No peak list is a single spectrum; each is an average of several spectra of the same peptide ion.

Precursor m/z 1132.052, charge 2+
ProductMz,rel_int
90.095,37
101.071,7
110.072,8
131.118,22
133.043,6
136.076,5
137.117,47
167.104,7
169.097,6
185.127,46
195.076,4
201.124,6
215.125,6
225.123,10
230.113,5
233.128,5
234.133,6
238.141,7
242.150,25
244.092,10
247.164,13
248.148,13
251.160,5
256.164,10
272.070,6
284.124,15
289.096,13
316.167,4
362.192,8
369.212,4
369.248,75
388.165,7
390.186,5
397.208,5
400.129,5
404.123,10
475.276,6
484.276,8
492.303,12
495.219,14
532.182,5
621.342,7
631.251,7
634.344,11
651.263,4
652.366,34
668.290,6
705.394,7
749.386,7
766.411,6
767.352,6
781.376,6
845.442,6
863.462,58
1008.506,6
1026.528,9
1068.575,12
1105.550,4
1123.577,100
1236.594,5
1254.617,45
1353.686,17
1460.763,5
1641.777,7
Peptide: LQK(+8)NEC(cm)QVMPYPNPADIAR(+10) - 0.99
Formula: C84[13C]12H153N21[15N]6O31S2
Cleavages seen: 14 of 18
Organism: Escherichia coli
Residues whose order the peaks leave open: L1-Q2, K3-N4, C6-Q7, P14-A15
Matched peaks:
101.07 imm(Q)
136.08 imm(Y)
169.10 int(PA)
185.13 y1
225.12 b2-NH3
242.15 b2
244.09 int(NE)
251.16 int(K(+8)N)
256.16 y2
284.12 int(PAD)
369.25 y3
397.21 int(PADI)
475.28 b4-NH3
484.28 y4
492.30 b4
495.22 int(PNPAD)
621.34 b5
652.37 y6
749.39 y7-NH3
766.41 y7
863.46 y8
1008.51 y9-H2O
1026.53 y9
1123.58 y10
1254.62 y11
1353.69 y12

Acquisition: organism=Escherichia coli. For these spectra the fragmentation method was HCD.